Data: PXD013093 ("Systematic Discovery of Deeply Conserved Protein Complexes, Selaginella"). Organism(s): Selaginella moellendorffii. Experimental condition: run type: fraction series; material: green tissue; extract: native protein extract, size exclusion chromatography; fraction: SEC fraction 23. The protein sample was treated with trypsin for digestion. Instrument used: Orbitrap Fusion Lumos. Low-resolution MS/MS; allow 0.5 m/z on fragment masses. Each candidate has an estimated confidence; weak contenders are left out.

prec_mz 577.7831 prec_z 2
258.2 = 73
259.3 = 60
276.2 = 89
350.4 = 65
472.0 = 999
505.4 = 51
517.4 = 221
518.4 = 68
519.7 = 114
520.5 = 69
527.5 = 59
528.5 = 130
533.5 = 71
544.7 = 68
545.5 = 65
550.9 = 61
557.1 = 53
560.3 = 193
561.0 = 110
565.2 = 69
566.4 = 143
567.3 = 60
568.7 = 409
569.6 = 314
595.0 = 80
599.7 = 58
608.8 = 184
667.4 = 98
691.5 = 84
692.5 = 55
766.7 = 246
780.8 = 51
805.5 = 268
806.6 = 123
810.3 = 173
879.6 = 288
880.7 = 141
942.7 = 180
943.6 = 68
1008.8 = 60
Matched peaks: 258.2 y2-H2O | 276.2 y2 | 350.4 b3 | 472.0 y7++ | 505.4 y4 | 528.5 y8++ | 568.7 parent-H2O++ | 691.5 y5 | 805.5 y6 | 806.6 y6 isotope | 879.6 b7 | 880.7 b7 isotope | 942.7 y7 | 943.6 y7 isotope | 1008.8 b8
Suggested sequence: VLHNWNDEK (confidence 99%)
Formula: C51H75N15O16; Monoisotopic mass: 1153.5516 Da; Error: +0.0 ppm; Share of listed intensity explained: 52%; Neutral mass: 1153.552 Da; Order not fixed by the main ion series: N6-D7